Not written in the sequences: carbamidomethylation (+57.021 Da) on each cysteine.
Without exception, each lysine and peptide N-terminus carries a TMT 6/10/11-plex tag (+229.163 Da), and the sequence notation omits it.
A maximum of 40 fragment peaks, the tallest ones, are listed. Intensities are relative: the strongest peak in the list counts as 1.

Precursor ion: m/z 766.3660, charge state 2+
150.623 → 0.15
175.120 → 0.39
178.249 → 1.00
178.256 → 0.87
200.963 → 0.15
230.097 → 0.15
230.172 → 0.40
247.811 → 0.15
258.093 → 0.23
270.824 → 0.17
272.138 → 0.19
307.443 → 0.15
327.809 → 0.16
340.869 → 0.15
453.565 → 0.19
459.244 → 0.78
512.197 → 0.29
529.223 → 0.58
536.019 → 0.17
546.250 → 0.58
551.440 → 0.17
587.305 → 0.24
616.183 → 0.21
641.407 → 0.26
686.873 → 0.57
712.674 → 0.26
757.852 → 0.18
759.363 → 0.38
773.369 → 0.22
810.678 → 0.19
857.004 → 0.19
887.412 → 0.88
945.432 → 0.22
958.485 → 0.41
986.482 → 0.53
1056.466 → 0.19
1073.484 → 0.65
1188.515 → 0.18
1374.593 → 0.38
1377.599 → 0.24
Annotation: 887.412 = b6, 459.244 = b2, 1073.484 = y9, 529.223 = y4-NH3, 546.250 = y4, 986.482 = b7, 958.485 = a7, 230.172 = whole tag, 175.120 = y1, 759.363 = y6, 587.305 = b3, 258.093 = int. PC, 773.369 = b5, 945.432 = y8, 1056.466 = y9-NH3, 272.138 = y2-NH3, 757.852 = parent-NH3²⁺, 1188.515 = y10, 230.097 = int. PC-CO
Proposed sequence: NDQGENVPCNR (prob. 99%)
Chemical formula: C57[13C]4H99N20[15N]O23S | Error: +8.3 ppm | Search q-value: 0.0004 | Protein: Type I phosphodiesterase/nucleotide pyrophosphatase (Dhaf_0617, B8FV37) | Location: 315-325 | Protein's organism: Desulfitobacterium hafniense | Neutral mass: 1530.717 Da | Residues the ladder does not order: G4-E5, P8-N10

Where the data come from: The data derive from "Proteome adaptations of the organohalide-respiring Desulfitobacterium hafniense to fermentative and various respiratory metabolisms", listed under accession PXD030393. The origin of the sample is Desulfitobacterium hafniense DCB-2. Recorded for this sample: strain: DCB-2; material: cells; extract: OFF-Gel peptide fraction; fraction: 01. The digestion used trypsin. Acquisition: HCD on Orbitrap Fusion Lumos.